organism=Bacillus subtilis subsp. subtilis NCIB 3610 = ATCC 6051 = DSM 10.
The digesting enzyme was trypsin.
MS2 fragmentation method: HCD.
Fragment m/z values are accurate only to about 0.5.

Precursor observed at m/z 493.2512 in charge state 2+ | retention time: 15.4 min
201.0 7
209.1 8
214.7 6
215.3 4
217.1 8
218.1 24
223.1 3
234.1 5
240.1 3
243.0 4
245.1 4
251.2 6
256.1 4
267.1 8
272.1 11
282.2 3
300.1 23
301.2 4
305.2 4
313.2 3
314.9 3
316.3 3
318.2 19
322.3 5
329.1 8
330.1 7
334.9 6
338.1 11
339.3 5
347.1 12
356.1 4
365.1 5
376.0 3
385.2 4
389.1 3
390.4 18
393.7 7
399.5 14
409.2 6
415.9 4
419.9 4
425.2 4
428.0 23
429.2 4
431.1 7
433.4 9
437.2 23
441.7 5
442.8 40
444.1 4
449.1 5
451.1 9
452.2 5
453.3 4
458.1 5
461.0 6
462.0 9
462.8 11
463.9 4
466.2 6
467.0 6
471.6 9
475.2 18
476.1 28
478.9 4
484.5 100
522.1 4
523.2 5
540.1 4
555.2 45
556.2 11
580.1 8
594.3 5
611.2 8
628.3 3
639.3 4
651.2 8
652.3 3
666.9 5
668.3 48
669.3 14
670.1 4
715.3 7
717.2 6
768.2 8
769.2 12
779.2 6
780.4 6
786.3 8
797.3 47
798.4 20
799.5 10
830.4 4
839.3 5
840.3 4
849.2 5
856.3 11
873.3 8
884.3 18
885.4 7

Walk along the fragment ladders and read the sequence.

At charge 2+, a precursor m/z of 493.2512 gives a neutral mass of 984.488 Da.

y fragments, read from the C-terminus, starting with one water and one proton (19.018):
y2 218.1: +199.1 = a gap consistent with A + K/Q
y3 347.1: +129.0 = E
y5 555.2: +208.1 = a gap consistent with A + H
y6 668.3: +113.1 = L/I
y7 797.3: +129.0 = E
y8 884.3: +87.0 = S
Intact peptide (MH+) less the final y ion: 101.2 = T

b series read N-terminus first; origin at a proton (1.007):
b(n) 318.2: +317.2 = a gap consistent with M + W
b(n) 431.1: +112.9 = L/I
b(n) 639.3: +208.2 = a gap consistent with A + H
b(n) 768.2: +128.9 = E
b(n) 839.3: +71.1 = A
(MH+ - H2O) less the final b ion: 128.2 = K/Q

That gives TSEL[208.2 Da]EA(K/Q); these steps do not settle the rest. Read L as L or I.

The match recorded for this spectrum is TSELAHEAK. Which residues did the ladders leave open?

- AH: calculated 208.096, observed 208.2
Peptide mass: 984.488 Da (calculated).

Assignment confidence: 99%
Labelled peaks: 201.0 = y2-NH3 | 218.1 = y2 | 300.1 = b3-H2O | 318.2 = b3 | 329.1 = y3-H2O | 347.1 = y3 | 431.1 = b4 | 442.8 = y8(2+) | 466.2 = y4-H2O | 484.5 = parent-H2O(2+) | 555.2 = y5 | 556.2 = y5 M+1 | 639.3 = b6 | 668.3 = y6 | 669.3 = y6 M+1 | 768.2 = b7 | 797.3 = y7 | 798.4 = y7 M+1 | 839.3 = b8 | 840.3 = b8 M+1 | 884.3 = y8 | 885.4 = y8 M+1